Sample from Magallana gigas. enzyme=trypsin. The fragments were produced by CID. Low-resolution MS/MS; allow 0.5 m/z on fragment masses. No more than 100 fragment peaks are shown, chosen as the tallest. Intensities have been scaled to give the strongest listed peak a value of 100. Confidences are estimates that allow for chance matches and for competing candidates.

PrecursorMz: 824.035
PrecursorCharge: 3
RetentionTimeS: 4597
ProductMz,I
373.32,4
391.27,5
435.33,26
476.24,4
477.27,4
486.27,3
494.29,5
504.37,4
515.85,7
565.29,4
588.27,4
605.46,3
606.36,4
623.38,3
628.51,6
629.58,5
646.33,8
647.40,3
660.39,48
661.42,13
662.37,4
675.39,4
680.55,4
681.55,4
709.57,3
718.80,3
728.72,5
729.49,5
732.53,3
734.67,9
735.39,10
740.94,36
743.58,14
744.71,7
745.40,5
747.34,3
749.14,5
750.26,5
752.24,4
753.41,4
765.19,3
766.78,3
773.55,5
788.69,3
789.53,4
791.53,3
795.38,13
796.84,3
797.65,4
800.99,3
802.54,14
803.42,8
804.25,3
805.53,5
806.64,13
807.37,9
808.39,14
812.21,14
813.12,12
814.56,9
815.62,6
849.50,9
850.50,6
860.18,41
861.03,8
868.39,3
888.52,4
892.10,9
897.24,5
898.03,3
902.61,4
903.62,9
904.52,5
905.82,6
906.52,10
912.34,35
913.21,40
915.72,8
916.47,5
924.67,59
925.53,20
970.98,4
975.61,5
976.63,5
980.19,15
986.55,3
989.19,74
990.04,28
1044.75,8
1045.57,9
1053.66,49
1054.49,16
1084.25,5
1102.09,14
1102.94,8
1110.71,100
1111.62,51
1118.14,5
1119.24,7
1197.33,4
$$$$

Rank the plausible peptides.
SYNEEEDDETEVKEIPQYPR 99%

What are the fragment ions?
{"435.33": "y3", "494.29": "b4", "623.38": "b5", "660.39": "y5", "661.42": "y5+i", "740.94": "y18(3+)", "752.24": "b6", "773.55": "y6", "795.38": "y19(3+)", "802.54": "y13(2+)", "849.50": "b14(2+) or b7-18", "860.18": "y14(2+)", "902.61": "y7", "915.72": "y15-18(2+)", "924.67": "y15(2+)", "980.19": "y16-18(2+)", "989.19": "y16(2+)", "1053.66": "y17(2+)", "1110.71": "y18(2+)"}

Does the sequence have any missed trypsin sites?
The enzyme failed to cut after K13, giving a count of 1.

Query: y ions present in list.
y3, y5, y6, y7, y13, y14, y15, y16, y17, y18 and y19.

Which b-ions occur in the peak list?
b4, b5 and b6.

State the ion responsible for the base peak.
m/z 1110.71 is due to y18(2+), that is, the last 18 residues (NEEEDDETEVKEIPQYPR), charge 2+.